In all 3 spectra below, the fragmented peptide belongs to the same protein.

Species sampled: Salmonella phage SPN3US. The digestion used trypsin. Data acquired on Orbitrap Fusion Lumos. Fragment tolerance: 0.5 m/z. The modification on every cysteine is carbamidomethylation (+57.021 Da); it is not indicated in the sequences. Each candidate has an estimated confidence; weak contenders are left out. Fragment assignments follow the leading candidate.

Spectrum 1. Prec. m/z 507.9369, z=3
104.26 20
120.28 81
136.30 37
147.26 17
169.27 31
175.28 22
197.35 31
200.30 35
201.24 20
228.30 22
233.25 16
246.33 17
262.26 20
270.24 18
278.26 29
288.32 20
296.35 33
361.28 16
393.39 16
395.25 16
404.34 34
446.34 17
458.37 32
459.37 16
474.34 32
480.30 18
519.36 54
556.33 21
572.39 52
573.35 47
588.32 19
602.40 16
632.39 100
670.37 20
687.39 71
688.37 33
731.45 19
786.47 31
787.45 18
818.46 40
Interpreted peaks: y6 at 632.39; b6-NH3 at 687.39; y5 at 519.36; y8 at 818.46; y4 at 404.34; b6-NH3 isotope at 688.37; b4 at 474.34; b2 at 278.26; y2-H2O at 228.30; b5-NH3 at 556.33; immonium M at 104.26; y7 at 731.45; b11++ at 588.32; y1 at 147.26; y2 at 246.33
Proposed sequence: YNPVVMSVLDGTVK (99%)

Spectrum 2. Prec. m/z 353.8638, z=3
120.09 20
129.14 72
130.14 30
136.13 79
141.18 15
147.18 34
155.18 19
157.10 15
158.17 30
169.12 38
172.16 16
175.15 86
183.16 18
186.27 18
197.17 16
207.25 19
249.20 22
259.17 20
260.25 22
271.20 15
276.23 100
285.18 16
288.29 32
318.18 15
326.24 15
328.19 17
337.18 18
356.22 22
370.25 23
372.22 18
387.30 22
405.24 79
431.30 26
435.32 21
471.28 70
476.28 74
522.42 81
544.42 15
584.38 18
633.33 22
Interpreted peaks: y2 at 276.23; y1 at 175.15; y3 at 405.24; y4 at 476.28; b3++ at 129.14; b5 at 471.28; b4 at 356.22; y2-NH3 at 259.17; b6 at 584.38; b2-NH3 at 183.16; b7++ at 328.19; a2 at 172.16; y1-H2O at 157.10
Proposed sequence: KAGVDLAETR (99%)

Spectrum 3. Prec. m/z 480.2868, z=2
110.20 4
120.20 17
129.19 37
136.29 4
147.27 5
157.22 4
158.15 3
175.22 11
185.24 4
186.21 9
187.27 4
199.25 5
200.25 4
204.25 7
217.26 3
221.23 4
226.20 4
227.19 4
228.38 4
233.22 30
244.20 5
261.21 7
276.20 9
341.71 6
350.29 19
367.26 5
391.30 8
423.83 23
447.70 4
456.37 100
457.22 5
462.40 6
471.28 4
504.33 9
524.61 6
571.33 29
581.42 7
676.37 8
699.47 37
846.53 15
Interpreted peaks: y4 at 456.37; y6 at 699.47; a2 at 233.22; y5 at 571.33; y7++ at 423.83; y6++ at 350.29; immonium F at 120.20; y7 at 846.53; y1 at 175.22; b4 at 504.33; b2 at 261.21; y4 isotope at 457.22; y1-H2O at 157.22; precursor-H2O++ at 471.28
Proposed sequence: IFKDPALR (99%)

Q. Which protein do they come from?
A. Putative DNA-directed RNA polymerase beta' subunit (SPN3US_0035, G5DEC8).

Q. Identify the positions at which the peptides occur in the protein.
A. KAGVDLAETR (91-100), IFKDPALR (172-179), YNPVVMSVLDGTVK (180-193).

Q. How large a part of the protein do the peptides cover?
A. The protein has 701 residues and they cover 32 of them (5%).